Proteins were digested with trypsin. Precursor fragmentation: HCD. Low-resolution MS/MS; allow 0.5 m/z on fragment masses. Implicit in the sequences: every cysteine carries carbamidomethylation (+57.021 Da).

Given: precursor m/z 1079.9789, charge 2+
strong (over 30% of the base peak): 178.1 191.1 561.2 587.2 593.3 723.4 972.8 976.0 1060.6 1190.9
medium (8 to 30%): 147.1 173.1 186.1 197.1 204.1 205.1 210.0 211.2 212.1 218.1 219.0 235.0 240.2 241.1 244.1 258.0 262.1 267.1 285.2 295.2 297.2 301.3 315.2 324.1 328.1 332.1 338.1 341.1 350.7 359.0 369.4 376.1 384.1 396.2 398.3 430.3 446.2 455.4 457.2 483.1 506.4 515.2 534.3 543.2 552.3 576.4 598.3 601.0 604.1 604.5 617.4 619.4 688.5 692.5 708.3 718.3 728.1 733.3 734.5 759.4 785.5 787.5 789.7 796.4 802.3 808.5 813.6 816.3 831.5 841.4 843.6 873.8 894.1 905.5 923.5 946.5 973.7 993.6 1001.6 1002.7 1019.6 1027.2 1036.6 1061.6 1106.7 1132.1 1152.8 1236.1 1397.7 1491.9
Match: [Carbamyl]-FFEHFGDLSSADAVM[Oxidation]NNAK
Posterior probability: 70%
Not ruled out: other (confidence 30%)
Marked peaks: 147.1 (y_1); 218.1 (y_2); 332.1 (y_3); 446.2 (y_4); 593.3 (y_5); 692.5 (y_6); 191.1 (b_1); 338.1 (b_2); 604.5 (b_4); 808.5 (b_6); 923.5 (b_7); 315.2 (y_3-NH3); 976.0 (y_18-H2O++); 733.3 (b_5-H2O); 905.5 (b_7-H2O); 723.4 (a_5); 1036.6 (y_10 or b_8)